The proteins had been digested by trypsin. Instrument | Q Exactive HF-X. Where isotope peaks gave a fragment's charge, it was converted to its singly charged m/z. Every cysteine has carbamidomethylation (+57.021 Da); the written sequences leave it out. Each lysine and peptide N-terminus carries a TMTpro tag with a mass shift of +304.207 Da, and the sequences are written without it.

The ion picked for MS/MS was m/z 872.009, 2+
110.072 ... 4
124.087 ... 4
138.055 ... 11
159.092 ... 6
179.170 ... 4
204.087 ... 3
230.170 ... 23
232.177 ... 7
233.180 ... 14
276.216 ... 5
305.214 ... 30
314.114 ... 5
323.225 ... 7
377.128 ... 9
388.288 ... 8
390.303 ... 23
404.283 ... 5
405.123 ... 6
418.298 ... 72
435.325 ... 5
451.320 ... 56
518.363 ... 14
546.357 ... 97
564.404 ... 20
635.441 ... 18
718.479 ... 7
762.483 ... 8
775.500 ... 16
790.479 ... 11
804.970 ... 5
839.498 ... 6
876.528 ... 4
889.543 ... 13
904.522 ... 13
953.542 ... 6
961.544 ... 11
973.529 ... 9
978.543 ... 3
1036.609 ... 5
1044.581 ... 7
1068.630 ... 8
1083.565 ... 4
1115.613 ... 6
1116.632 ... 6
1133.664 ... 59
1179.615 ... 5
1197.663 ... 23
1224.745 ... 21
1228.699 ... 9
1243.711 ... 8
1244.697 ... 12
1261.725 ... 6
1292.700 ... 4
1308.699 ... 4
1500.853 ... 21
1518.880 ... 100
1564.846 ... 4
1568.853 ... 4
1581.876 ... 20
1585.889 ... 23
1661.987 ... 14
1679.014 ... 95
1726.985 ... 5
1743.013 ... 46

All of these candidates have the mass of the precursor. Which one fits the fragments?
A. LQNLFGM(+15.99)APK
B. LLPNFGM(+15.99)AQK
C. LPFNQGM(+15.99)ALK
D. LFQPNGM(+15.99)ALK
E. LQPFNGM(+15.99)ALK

LQPFNGM(+15.99)ALK, listed as E. The matched b and y ions number 5 for A, 4 for B, 9 for C, 11 for D and 13 for E.

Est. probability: 99%
Annotated peaks: 305.214 tag ion, 390.303 a1, 418.298 b1, 451.320 y1, 518.363 a2, 546.357 b2, 564.404 y2, 635.441 y3, 718.479 y4-CH4SO, 762.483 a4, 775.500 y5-CH4SO, 790.479 b4, 839.498 y5, 876.528 a5, 889.543 y6-CH4SO, 904.522 b5, 953.542 y6, 961.544 b6, 1036.609 y7-CH4SO, 1044.581 b7-CH4SO, 1115.613 b8-CH4SO, 1133.664 y8-CH4SO, 1179.615 b8, 1197.663 y8, 1228.699 b9-CH4SO, 1261.725 y9-CH4SO, 1292.700 b9, 1308.699 y9-NH3, 1743.013 parent